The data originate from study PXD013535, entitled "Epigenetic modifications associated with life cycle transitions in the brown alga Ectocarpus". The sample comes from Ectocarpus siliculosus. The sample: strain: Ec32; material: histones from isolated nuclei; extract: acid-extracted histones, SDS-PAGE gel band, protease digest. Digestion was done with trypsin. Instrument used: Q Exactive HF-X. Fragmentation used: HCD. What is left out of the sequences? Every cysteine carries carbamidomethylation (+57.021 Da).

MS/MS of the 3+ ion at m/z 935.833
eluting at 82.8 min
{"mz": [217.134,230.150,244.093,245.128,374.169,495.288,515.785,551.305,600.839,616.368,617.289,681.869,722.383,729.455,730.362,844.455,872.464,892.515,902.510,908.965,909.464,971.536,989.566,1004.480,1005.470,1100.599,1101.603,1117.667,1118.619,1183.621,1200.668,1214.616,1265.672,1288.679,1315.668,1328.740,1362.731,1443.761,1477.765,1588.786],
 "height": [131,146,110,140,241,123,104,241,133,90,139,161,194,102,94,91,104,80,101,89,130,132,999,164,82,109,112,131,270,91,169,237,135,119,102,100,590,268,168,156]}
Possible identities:
1. KTPLPDHIQAVQDPFEPYLQDIIK (confidence 0.99)
Modifications: none
Chemical formula: C130H201N31O38
Calculated mass: 2804.4749 Da
Intensity explained: 85%
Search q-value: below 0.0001
From protein: Ubiquinol cytochrome c reductase subunit QCR7 (QCR, D8LK78)
Position in protein: 75-98
Precursor neutral mass: 2804.477 Da
Residues whose order the peaks leave open: K1-T2, P3-L4, P5-I8, Q20-K24
Peak labels: 616.37: y5, 729.46: y6, 892.52: y7, 989.57: y8, 495.29: y8++, 1118.62: y9, 1265.67: y10, 1362.73: y11, 681.87: y11++, 1477.77: y12, 1183.62: y20++, 1288.68: y22++, 230.15: b2, 902.51: b8, 515.79: b9++, 1101.60: b10, 551.31: b10++, 1200.67: b11, 600.84: b11++, 1328.74: b12, 1443.76: b13, 722.38: b13++, 844.46: b15++, 908.97: b16++, 1100.60: y9-H2O, 1588.79: y13-NH3, 217.13: internal PF-CO, 244.09: internal QD, 245.13: internal PF, 374.17: internal PFE, 617.29: internal PYLQD, 909.46: b16++ isotope